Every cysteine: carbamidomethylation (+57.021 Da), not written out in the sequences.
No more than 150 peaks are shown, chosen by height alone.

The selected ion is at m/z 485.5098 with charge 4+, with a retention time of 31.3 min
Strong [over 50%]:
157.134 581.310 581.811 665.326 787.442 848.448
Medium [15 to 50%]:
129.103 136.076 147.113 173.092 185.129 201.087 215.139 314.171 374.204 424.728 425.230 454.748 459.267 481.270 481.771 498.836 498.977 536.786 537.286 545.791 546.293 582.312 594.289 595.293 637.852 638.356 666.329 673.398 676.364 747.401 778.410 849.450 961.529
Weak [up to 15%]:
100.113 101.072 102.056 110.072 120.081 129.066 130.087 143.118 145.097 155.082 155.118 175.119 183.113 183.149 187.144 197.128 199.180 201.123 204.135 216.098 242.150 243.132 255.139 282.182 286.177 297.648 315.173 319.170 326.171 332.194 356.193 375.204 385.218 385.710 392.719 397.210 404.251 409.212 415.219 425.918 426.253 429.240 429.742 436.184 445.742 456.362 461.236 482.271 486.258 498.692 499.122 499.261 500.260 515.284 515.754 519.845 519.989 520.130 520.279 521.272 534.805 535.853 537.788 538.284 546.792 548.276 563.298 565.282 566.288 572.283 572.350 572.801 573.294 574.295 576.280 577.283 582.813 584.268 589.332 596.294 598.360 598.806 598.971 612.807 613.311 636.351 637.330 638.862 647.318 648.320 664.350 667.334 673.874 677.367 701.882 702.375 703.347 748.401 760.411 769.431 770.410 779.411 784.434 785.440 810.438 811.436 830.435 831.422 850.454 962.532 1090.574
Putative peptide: KTGSYGALAEITASKEGQK
Confidence in the match: confident
Calculated mass: 1938.0058 Da | Error: +2.2 ppm | Share of listed intensity explained: 70% | Bond coverage: 14 of 18 | Species: Homo sapiens | Observed mass: 1938.010 Da
Peaks accounted for:
m/z 101.072: Imm-Q
m/z 102.056: Imm-E
m/z 129.066: int(GA)
m/z 129.103: y1-H2O
m/z 130.087: y1-NH3
m/z 136.076: Imm-Y
m/z 145.097: int(TA-CO)
m/z 147.113: y1
m/z 155.082: int(TA-H2O)
m/z 157.134: int(AL-CO)
m/z 173.092: int(TA)
m/z 185.129: int(AL)
m/z 187.144: int(IT-CO)
m/z 197.128: int(IT-H2O)
m/z 201.087: int(AE)
m/z 215.139: int(IT)
m/z 242.150: int(GAL)
m/z 243.132: int(EI)
m/z 286.177: int(ITA)
m/z 297.648: b6(2+)
m/z 314.171: int(LAE)
m/z 315.173: int(LAE) 13C
m/z 332.194: y3
m/z 356.193: b4-H2O
m/z 374.204: b4
m/z 375.204: b4 13C
m/z 415.219: int(AEIT)
m/z 424.728: y8(2+)
m/z 425.230: y8(2+) 13C
m/z 461.236: y4
m/z 481.270: y9(2+)
m/z 481.771: y9(2+) 13C
m/z 482.271: y9(2+) 13C2
m/z 536.786: y10-H2O(2+)
m/z 537.286: y10-H2O(2+) 13C
m/z 537.788: y10-H2O(2+) 13C2
m/z 545.791: y10(2+)
m/z 546.293: y10(2+) 13C
m/z 546.792: y10(2+) 13C2
m/z 572.801: y11-NH3(2+)
m/z 576.280: b6-H2O
m/z 577.283: b6-H2O 13C
m/z 581.310: y11(2+)
m/z 581.811: y11(2+) 13C
m/z 582.312: y11(2+) 13C2
m/z 582.813: y11(2+) 13C3
m/z 589.332: y5
m/z 594.289: b6
m/z 595.293: b6 13C
m/z 596.294: b6 13C2
m/z 637.330: a7
m/z 637.852: y12(2+)
m/z 638.356: y12(2+) 13C
m/z 638.862: y12(2+) 13C2
m/z 647.318: b7-H2O
m/z 648.320: b7-H2O 13C
m/z 665.326: b7
m/z 666.329: b7 13C
m/z 667.334: b7 13C2
m/z 676.364: y6
m/z 677.367: y6 13C
m/z 701.882: y14(2+)
m/z 747.401: y7
m/z 748.401: y7 13C
m/z 778.410: b8
m/z 779.411: b8 13C
m/z 830.435: y8-H2O
m/z 848.448: y8
m/z 849.450: y8 13C
m/z 850.454: y8 13C2
m/z 961.529: y9
m/z 962.532: y9 13C
m/z 1090.574: y10

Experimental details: This sample is of Homo sapiens origin. Sample details: strain: HEK293T; medium: DMEM with 10% fetal calf serum and 2 mM glutamine; method: Q Exactive, HCD, label-free. Proteolytic enzyme: trypsin. How were the ions fragmented? By HCD.